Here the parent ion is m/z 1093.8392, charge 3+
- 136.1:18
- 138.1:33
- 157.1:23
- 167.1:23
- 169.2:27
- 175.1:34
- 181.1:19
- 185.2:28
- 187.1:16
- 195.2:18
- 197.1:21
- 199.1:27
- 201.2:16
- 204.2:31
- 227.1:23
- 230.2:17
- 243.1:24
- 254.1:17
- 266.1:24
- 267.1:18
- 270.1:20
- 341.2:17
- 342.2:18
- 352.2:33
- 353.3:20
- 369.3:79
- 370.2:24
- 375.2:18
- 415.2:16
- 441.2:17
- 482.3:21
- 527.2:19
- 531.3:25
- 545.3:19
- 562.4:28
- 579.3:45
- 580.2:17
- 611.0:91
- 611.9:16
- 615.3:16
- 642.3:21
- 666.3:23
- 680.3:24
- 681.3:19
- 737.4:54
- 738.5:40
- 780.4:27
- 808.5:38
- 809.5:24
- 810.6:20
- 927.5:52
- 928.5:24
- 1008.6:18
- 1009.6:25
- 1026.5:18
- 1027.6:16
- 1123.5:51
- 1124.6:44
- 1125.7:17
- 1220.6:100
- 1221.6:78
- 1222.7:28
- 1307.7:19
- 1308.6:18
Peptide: no confident match

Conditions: Sample: Mus musculus. Acquisition was done on Orbitrap Fusion Lumos. Low-resolution MS/MS; allow 0.5 m/z on fragment masses.